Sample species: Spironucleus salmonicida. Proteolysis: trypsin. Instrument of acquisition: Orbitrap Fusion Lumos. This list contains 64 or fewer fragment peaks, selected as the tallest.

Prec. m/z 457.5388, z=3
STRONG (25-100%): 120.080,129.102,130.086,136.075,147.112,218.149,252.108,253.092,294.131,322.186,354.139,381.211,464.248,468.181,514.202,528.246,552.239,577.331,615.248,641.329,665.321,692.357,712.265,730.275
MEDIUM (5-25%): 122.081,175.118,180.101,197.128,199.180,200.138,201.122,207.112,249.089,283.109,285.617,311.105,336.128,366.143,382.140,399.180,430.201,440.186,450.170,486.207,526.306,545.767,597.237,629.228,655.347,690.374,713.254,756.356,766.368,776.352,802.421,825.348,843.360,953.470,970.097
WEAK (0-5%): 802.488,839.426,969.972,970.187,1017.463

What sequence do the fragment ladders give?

Precursor at m/z 457.5388 and 3+, hence neutral mass 1369.595 Da.

y ions, from the C-terminus, starting at water plus a proton (19.018):
y1 147.112: +128.094 = K
y2 218.149: +71.037 = A
y3 381.211: +163.062 = Y
y4 528.246: +147.035 = M(+15.99)
y5 641.329: +113.083 = L/I
y6 756.356: +115.027 = D
y8 1017.463: +261.107 = tentatively F + N, order unknown
Difference between MH+ and the last y ion: 353.14 = an unassigned stretch

The b series is read from the N-terminus and starts from a proton (1.007):
b? 354.139: +353.132 = an unassigned stretch
b? 468.181: +114.042 = N
b? 615.248: +147.067 = F
b? 730.275: +115.027 = D
b? 843.360: +113.085 = L/I

From these steps alone: <353.132>NFDLM[Oxidation]YAK. Any L could be I.

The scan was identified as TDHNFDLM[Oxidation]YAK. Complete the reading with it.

353.132: TDH, 353.134 by calculation
The peptide's calculated mass is 1369.597 Da.

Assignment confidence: very high
Peaks accounted for: immonium F at 120.08, y1-H2O at 129.10, y1-NH3 at 130.09, immonium Y at 136.08, y1 at 147.11, y2-H2O at 200.14, y2-NH3 at 201.12, y2 at 218.15, internal-HN at 252.11, internal-DH at 253.09, internal-M[Oxidation]Y-CO at 283.11, internal-M[Oxidation]Y at 311.11, b3-H2O at 336.13, b3 at 354.14, y3 at 381.21, internal-M[Oxidation]YA at 382.14, a4 at 440.19, b4-H2O at 450.17, y4-CH4SO at 464.25, b4 at 468.18, internal-DHNF at 514.20, y4 at 528.25, y5-CH4SO at 577.33, b5-H2O at 597.24, b5 at 615.25, y5 at 641.33, y6-CH4SO at 692.36, b6-H2O at 712.27, b6-NH3 at 713.25, b6 at 730.28, y6 at 756.36, b7-H2O at 825.35, y7-CH4SO at 839.43, b7 at 843.36, y8-CH4SO at 953.47, y8 at 1017.46